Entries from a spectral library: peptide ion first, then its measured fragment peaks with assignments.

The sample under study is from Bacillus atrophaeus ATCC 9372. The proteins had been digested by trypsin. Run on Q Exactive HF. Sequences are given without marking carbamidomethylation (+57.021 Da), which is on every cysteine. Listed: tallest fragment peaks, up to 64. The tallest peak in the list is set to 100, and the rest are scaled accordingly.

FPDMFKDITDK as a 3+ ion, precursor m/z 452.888
mz:101.071 ab:4
mz:103.055 ab:4
mz:109.116 ab:2
mz:120.081 ab:100 "immonium F"
mz:129.102 ab:24 "y1-H2O"
mz:130.086 ab:15 "y1-NH3"
mz:136.075 ab:4
mz:147.113 ab:12 "y1"
mz:175.119 ab:8
mz:185.092 ab:7 "int. PD-CO"
mz:187.143 ab:3
mz:197.129 ab:4
mz:199.180 ab:8
mz:201.123 ab:12
mz:213.087 ab:17 "int. PD"
mz:217.136 ab:3 "a2"
mz:229.008 ab:7
mz:235.283 ab:3
mz:245.128 ab:2 "b2"
mz:262.140 ab:6 "y2"
mz:288.202 ab:2
mz:344.126 ab:8 "int. PDM"
mz:345.169 ab:3
mz:360.154 ab:3 "b3"
mz:363.187 ab:6 "y3"
mz:403.867 ab:5 "y10 3+"
mz:437.556 ab:11
mz:476.271 ab:5 "y4"
mz:488.594 ab:6
mz:499.251 ab:3 "y8 2+"
mz:502.273 ab:4
mz:526.938 ab:3
mz:556.765 ab:9 "y9 2+"
mz:591.297 ab:10 "y5"
mz:605.299 ab:16 "y10 2+"
mz:637.259 ab:3
mz:660.347 ab:3
mz:660.843 ab:5
mz:675.847 ab:7
mz:719.395 ab:9 "y6"
mz:866.458 ab:7 "y7"
mz:997.506 ab:6 "y8"
mz:1112.509 ab:4 "y9"
Certainty: 99%

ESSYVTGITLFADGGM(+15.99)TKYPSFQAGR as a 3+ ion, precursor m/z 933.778
mz:213.160 ab:16
mz:217.082 ab:7 "b2"
mz:286.104 ab:19 "b3-H2O"
mz:316.149 ab:8
mz:328.186 ab:29
mz:355.198 ab:8
mz:359.119 ab:7
mz:403.156 ab:9
mz:421.171 ab:18
mz:431.160 ab:7
mz:449.166 ab:23 "b4-H2O"
mz:460.165 ab:7
mz:467.177 ab:8 "b4"
mz:548.236 ab:9 "b5-H2O"
mz:583.308 ab:13
mz:649.281 ab:9 "b6-H2O"
mz:674.258 ab:9
mz:708.335 ab:11 "y13 2+"
mz:762.389 ab:56 "y7"
mz:787.343 ab:10
mz:801.371 ab:8 "y15 2+"
mz:843.414 ab:8
mz:874.908 ab:13 "y16 2+"
mz:875.408 ab:16 "y16 2+ iso1"
mz:890.973 ab:8
mz:899.475 ab:42
mz:899.979 ab:100
mz:925.452 ab:31 "y8"
mz:931.457 ab:10 "y17 2+"
mz:931.946 ab:12
mz:949.976 ab:16 "y18-CH4SO 2+"
mz:956.032 ab:11
mz:956.519 ab:31
mz:981.973 ab:39 "y18 2+"
mz:1006.057 ab:9
mz:1006.543 ab:11
mz:1035.027 ab:24 "y20-CH4SO 2+"
mz:1038.505 ab:8 "y19 2+"
mz:1053.538 ab:7 "y9"
mz:1054.542 ab:7 "y9 iso1"
mz:1063.563 ab:10
mz:1067.025 ab:30 "y20 2+"
mz:1085.549 ab:28 "y21-CH4SO 2+"
mz:1102.561 ab:12
mz:1114.097 ab:8
mz:1114.591 ab:13
mz:1117.550 ab:50 "y21 2+"
mz:1135.095 ab:8
mz:1136.092 ab:8
mz:1154.577 ab:7
mz:1167.095 ab:16 "y22 2+"
mz:1200.119 ab:11
mz:1215.656 ab:12
mz:1216.642 ab:12
mz:1293.151 ab:14
mz:1331.677 ab:9
mz:1351.673 ab:9 "y13-CH4SO"
mz:1415.670 ab:13 "y13"
mz:1444.763 ab:8
mz:1530.683 ab:7 "y14"
mz:1601.727 ab:7 "y15"
mz:1797.967 ab:23
mz:1798.947 ab:47
mz:1800.909 ab:12
Certainty: 99%